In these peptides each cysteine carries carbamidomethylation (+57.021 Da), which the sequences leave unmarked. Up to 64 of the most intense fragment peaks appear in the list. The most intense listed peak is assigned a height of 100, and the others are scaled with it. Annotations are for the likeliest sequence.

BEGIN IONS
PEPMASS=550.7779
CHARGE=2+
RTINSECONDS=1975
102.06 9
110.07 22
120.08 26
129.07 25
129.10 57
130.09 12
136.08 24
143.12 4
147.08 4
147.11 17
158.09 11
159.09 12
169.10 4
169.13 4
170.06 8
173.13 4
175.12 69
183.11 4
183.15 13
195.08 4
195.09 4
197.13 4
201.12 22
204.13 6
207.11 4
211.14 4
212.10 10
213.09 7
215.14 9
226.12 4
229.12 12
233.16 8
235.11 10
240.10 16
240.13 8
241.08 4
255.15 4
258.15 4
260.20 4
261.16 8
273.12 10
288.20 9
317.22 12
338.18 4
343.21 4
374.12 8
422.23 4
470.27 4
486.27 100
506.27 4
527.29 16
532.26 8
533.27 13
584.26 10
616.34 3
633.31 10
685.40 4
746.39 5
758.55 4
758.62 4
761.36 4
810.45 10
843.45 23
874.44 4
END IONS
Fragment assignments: y1 = 147.11, y2 = 260.20, y5 = 633.31, y6 = 746.39, y7 = 843.45, y7++ = 422.23, y1-H2O = 129.10, y1-NH3 = 130.09, b2-H2O = 240.10, b2-NH3 = 241.08, a1 = 102.06
Sequence: EQPLDEELK, probable
PTMs: none | Calculated mass: 1099.5397 Da | Matched intensity: 21% | Bond coverage: 5 of 8 | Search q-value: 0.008 | Source protein: Sodium/potassium-transporting ATPase subunit alpha-1 (ATP1A1, P05023) | Order not shown by the fragments: E1-Q2, D5-E7

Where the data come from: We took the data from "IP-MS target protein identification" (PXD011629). Experimental condition: material: SDS-PAGE gel band of immunoprecipitate; treatment: immunoprecipitation with monoclonal antibody; extract: antibody pull-down, in-gel digest. For digestion, trypsin was used. The technique used to fragment the peptides was HCD.